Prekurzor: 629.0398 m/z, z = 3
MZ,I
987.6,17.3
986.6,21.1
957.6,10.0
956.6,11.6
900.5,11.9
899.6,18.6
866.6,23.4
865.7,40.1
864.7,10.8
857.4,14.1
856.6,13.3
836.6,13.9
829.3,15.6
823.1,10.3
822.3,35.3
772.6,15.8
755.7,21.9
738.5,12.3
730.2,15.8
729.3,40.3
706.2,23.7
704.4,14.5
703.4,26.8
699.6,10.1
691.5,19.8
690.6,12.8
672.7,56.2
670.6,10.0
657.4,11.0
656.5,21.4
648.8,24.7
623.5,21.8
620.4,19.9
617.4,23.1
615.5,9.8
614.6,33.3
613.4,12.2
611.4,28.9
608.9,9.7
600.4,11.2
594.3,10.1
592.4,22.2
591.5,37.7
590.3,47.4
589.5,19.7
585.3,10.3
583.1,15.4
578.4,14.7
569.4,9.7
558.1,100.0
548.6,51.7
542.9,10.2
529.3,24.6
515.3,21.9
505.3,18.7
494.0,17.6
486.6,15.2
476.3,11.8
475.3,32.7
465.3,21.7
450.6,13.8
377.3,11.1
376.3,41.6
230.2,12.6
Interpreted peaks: 376.3 y1 +K[+229.1629], 475.3 y2 +V, 590.3 y3 +D, 703.4 y4 +L, 465.3 y6++ +PE, 986.6 y7 +G, 494.0 y7++, 672.7 y8++ +K[+229.1629], 729.3 y9++ +L, 822.3 y11++ +GE, 548.6 y11+++, 899.6 b6, 956.6 b7 +G, 706.2 b11++, 755.7 b12++ +V, 377.3 y1 isotope, 476.3 y2 isotope, 704.4 y4 isotope, 900.5 b6 isotope
Candidates, best first:
  LEGELK[+229.1629]GPELDVK[+229.1629] (prob. 0.99)
PTMs: a TMT 6/10/11-plex tag on K6 and a TMT 6/10/11-plex tag on K13
Formula: C79[13C]8H147N17[15N]2O26
Precursor error: +0.1 ppm
Intensity explained: 38%
Bonds covered: 9 of 12
Protein: Neuroblast differentiation-associated protein AHNAK (AHNAK, Q09666)
Residues: 2337-2349
Organism: Homo sapiens
Precursor neutral mass: 1884.098 Da

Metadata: This sample is of Homo sapiens origin. Conditions of this sample: strain: SH-SY5Y; material: cell lysate; extract: streptavidin enrichment of probe-labelled proteins. Digestion protease: trypsin. Instrument used: Orbitrap Fusion Lumos. Fragmentation used: CID. Fragment masses are of low resolution, good to about 0.5 m/z.